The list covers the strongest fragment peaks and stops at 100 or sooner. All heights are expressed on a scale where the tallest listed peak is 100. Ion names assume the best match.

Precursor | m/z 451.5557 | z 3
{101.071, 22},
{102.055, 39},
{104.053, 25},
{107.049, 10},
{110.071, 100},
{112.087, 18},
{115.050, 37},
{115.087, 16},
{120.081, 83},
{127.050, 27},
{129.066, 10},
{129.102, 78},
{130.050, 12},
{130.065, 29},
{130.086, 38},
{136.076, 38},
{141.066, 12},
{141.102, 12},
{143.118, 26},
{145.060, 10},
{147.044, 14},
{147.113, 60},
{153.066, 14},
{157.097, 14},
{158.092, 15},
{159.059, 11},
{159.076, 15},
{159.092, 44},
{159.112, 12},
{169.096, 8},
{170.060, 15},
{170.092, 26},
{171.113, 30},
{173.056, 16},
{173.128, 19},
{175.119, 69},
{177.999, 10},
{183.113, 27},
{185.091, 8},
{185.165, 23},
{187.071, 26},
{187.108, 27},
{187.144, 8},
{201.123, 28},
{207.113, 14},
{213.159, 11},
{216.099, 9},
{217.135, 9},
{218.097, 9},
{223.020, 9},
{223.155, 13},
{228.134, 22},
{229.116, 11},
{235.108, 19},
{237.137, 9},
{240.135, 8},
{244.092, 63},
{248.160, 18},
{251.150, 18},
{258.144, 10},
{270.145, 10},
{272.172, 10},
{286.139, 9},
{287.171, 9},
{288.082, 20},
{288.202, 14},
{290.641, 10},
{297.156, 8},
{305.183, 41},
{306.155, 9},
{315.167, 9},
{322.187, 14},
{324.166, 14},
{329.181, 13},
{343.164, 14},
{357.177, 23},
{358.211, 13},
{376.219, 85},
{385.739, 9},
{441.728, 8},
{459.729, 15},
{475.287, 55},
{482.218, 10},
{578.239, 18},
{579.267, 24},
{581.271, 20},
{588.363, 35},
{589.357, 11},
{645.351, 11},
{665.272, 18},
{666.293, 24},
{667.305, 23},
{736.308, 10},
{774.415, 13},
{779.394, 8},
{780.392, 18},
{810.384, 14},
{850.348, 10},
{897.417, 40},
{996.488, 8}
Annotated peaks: 376.219 y4, 129.102 y1-H2O, 244.092 GGE internal, 147.113 y1, 475.287 y5, 305.183 y3, 897.417 y8, 102.055 imm E, 130.086 y1-NH3, 171.113 b2, 143.118 a2, 357.177 b4, 228.134 b3, 248.160 y2, 343.164 GGEV internal, 810.384 y7, 358.211 y4-H2O, 329.181 a4, 287.171 y3-H2O, 286.139 GEV internal, 996.488 y9
Best hit: LGGEVSC(cys)LVAGTK
Estimated confidence: 90%
Monoisotopic mass: 1351.6476 Da
Precursor mass error: -1.7 ppm
Bonds covered: 10 of 12
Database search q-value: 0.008
Source protein: Electron transfer flavoprotein subunit alpha, mitochondrial (Etfa, Q99LC5)
Location: 47-59
Measured neutral mass: 1351.645 Da

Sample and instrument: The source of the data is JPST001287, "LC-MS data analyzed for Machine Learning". Organism(s): Mus musculus. Method study using machine learning to classify true peptide chromatographic peaks versus noise in LC-MS/MS data. Tryptic digests of a single mouse liver were analysed unlabelled for algorithm training and evaluation, and as a 1:1 mixture of light and heavy dimethyl-labelled peptides for a quantitative test. Recorded for this sample: strain: C57BL/6; material: liver; health: healthy adult male; extract: tryptic and Lys-C peptides. Enzymatic digestion was performed using trypsin. The instrument used was Q Exactive.